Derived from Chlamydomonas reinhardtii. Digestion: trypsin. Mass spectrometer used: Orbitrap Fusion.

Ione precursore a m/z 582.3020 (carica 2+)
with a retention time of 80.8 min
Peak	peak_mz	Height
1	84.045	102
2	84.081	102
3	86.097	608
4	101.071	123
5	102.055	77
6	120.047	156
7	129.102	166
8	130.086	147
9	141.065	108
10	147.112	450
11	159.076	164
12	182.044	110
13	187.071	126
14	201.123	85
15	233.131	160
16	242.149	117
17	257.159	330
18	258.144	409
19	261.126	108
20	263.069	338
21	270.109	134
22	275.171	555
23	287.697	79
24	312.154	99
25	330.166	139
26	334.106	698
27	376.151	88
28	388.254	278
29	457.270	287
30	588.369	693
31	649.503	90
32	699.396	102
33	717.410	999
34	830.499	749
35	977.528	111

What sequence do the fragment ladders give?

With m/z 582.3020 and charge 2+, the precursor has a neutral mass of 1162.589 Da.

Reading the y ions from the C-terminus, with water plus a proton (19.018) as the start:
y1 147.112: +128.094 = K
y2 275.171: +128.059 = Q
y3 388.254: +113.083 = L/I
y5 588.369: +200.115 = a gap that fits L/I + S, or T + V (order open)
y6 717.410: +129.041 = E
y7 830.499: +113.089 = L/I
y8 977.528: +147.029 = M(+15.99)
Last y ion to whole peptide (MH+): 186.07 = a gap that fits W, or A + D, or E + G (order open)

Here is the b series, read from the N-terminus and starting from a proton (1.007):
b? 187.071: +186.064 = a gap that fits W, or A + D, or E + G (order open)
b? 334.106: +147.035 = M(+15.99)

Sequence with mass gaps: <186.064>M[+15.9949]LE<200.115>LQK. L stands for leucine or isoleucine, which have the same mass.

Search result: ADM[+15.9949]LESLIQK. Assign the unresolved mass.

186.064: AD, 186.064 by calculation
200.115: SL, 200.116 by calculation
Its calculated mass is 1162.590 Da, and the precursor gives 1162.589.

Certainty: near certain, 99%
Peak assignments:
y_6 717.41
y_7 830.50
b_3 334.11
y_5 588.37
imm. L/I 86.10
y_2 275.17
y_1 147.11
y_2-NH3 258.14
internal DM[+15.9949] 263.07
y_2-H2O 257.16
y_3 388.25
y_1-H2O 129.10
a_2 159.08
internal M[+15.9949]L-CO 233.13
y_1-NH3 130.09
internal LES 330.17
b_3-CH4SO 270.11
b_2 187.07
imm. Q 101.07
internal IQ 242.15
y_8 977.53
internal M[+15.9949]L 261.13
imm. K-NH3 84.08
y_6-H2O 699.40
imm. E-H2O 84.05
internal LES-H2O 312.15
internal DM[+15.9949]L 376.15
internal SL 201.12
imm. E 102.06